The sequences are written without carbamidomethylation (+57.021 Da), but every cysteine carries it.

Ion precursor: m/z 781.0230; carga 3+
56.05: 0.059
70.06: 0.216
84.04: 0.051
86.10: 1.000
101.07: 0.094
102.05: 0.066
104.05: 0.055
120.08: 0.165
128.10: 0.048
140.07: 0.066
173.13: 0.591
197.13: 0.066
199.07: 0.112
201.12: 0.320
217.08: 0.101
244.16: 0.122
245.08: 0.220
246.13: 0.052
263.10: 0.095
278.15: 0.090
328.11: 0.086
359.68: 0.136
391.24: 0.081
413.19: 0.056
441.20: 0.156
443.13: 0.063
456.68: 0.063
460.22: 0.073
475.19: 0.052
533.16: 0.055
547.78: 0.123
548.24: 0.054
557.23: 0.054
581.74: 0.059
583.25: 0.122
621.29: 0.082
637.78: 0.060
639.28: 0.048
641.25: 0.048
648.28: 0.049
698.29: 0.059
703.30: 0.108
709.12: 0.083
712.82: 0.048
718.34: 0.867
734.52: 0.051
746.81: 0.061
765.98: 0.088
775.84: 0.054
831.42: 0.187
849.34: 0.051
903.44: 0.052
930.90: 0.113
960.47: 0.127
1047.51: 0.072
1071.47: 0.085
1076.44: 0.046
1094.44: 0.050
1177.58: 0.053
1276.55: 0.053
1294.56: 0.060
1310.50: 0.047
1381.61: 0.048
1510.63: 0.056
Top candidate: TVPFNTDQFDESEIPDDIMK
Match probability: 90%
Modifications: none | Calculated monoisotopic mass: 2340.0468 Da | Explained intensity: 72%
Fragment matches: 86.10 (imm. L/I), 718.34 (y6+), 173.13 (a2+), 201.12 (b2+), 245.08 (internal DE), 70.06 (imm. P), 831.42 (y7+), 120.08 (imm. F), 441.20 (internal IPDD), 359.68 (y6++), 960.47 (y8+), 199.07 (internal TD-H2O), 703.30 (internal PFNTDQ), 217.08 (internal TD), 263.10 (internal FD), 101.07 (imm. Q), 278.15 (y2+), 328.11 (internal PDD), 621.29 (y5+), 391.24 (y3+), 460.22 (internal PFNT), 1047.51 (y9+), 102.05 (imm. E), 197.13 (internal VP), 637.78 (y11-NH3++), 1294.56 (b11+), 1510.63 (b13+), 104.05 (imm. M), 1276.55 (b11-H2O+), 84.04 (imm. E-H2O), 1381.61 (b12+)

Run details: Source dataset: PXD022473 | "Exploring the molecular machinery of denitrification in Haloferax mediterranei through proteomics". Species: Haloferax mediterranei ATCC 33500. The protease used was trypsin. The experiment used CID for fragmentation.